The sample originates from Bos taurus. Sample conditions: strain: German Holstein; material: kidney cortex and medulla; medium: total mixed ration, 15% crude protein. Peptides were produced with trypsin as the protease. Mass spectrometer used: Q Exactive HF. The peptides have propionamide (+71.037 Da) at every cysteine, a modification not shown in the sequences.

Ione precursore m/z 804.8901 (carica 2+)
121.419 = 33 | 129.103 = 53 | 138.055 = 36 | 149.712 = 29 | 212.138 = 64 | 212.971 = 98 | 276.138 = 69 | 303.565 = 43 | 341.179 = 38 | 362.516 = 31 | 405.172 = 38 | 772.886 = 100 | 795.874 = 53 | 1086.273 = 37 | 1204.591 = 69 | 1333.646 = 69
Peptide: KM(+15.99)EDVIARMQDEK (confidence 0.90)
Molecular formula: C65H113N19O24S2; Calculated monoisotopic mass: 1607.7647 Da; Bonds covered: 3 of 12; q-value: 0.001; Protein match: Regulator of G-protein signaling 7 (RGS7, O46470); Species: Bos taurus; Observed mass: 1607.766 Da
Peaks accounted for:
  129.103 y1-H2O+
  212.138 b2-CH4SO+
  276.138 b2+
  341.179 b3-CH4SO+
  405.172 b3+
  772.886 precursor-CH4SO++
  795.874 precursor-H2O++
  1204.591 y10+
  1333.646 b11+